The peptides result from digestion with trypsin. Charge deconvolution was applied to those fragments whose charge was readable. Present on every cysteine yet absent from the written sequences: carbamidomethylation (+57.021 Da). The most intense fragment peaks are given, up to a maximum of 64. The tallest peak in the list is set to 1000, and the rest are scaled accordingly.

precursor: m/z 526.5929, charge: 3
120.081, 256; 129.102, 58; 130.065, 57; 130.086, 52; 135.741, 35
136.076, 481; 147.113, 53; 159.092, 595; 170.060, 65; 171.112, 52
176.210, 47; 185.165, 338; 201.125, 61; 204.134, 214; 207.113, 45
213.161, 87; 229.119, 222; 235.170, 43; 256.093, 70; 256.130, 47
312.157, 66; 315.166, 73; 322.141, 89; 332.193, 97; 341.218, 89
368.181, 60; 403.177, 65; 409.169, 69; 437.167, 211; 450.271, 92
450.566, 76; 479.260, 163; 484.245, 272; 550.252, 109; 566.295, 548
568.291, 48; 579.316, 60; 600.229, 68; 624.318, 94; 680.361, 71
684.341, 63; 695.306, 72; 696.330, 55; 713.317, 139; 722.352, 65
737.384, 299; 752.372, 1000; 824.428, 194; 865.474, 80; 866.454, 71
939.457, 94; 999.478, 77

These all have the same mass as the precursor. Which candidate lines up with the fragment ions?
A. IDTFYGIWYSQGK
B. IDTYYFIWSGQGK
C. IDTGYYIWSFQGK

The answer is C. In terms of matched b and y ions, the counts are 4 for A, 4 for B and 9 for C.

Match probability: 99%
Ions assigned:
m/z 147.113: y(1)
m/z 204.134: y(2)
m/z 332.193: y(3)
m/z 479.260: y(4)
m/z 566.295: y(5)
m/z 752.372: y(6)
m/z 229.119: b(2)
m/z 550.252: b(5)
m/z 713.317: b(6)
m/z 129.102: y(1)-H2O
m/z 130.086: y(1)-NH3
m/z 315.166: y(3)-NH3
m/z 368.181: y(6)-NH3^2
m/z 312.157: b(3)-H2O
m/z 695.306: b(6)-H2O
m/z 201.125: a(2)
m/z 322.141: int(TGY)
m/z 437.167: int(DTGY)
m/z 120.081: imm F
m/z 136.076: imm Y
m/z 159.092: imm W